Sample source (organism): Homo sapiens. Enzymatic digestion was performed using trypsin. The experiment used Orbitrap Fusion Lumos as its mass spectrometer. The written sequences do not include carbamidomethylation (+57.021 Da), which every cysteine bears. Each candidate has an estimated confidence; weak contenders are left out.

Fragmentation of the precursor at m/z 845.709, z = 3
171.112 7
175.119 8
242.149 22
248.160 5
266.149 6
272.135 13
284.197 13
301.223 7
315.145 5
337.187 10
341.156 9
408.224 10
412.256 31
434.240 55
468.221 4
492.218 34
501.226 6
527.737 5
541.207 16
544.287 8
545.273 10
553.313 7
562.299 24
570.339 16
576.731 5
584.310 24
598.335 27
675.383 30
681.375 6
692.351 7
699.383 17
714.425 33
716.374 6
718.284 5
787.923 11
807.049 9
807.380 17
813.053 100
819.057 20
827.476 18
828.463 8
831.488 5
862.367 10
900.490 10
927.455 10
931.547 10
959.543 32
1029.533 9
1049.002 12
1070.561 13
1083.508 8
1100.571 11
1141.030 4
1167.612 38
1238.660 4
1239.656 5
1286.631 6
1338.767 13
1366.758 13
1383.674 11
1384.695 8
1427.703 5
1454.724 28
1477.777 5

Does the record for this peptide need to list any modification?
Yes. The peptide carries the following: phosphorylation on S3.

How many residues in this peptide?
Peptide length = 25 residues.

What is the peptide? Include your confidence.
  RDS(ph)AGDRAGDAPGEAEADGAGLQLR (confidence 0.98)

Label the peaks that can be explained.
175.12: y1
242.15: int. AGL
272.14: b2
341.16: b3-H3PO4
412.26: int. GLQL
492.22: b10-H3PO4++
527.74: b11-H3PO4++
541.21: b10++
576.73: b11++
692.35: y14++
714.43: y7
718.28: b14++
813.05: p-H3PO4+++
862.37: b18-H3PO4++
900.49: y9
927.46: y19++
1029.53: y10
1049.00: y22++
1083.51: y23-H3PO4++
1100.57: y11
1141.03: y24-H3PO4++
1286.63: y13
1454.72: y15

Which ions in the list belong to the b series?
b2, b10, b11 and b14.

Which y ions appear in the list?
y1, y7, y9, y10, y11, y13, y14, y15, y19 and y22.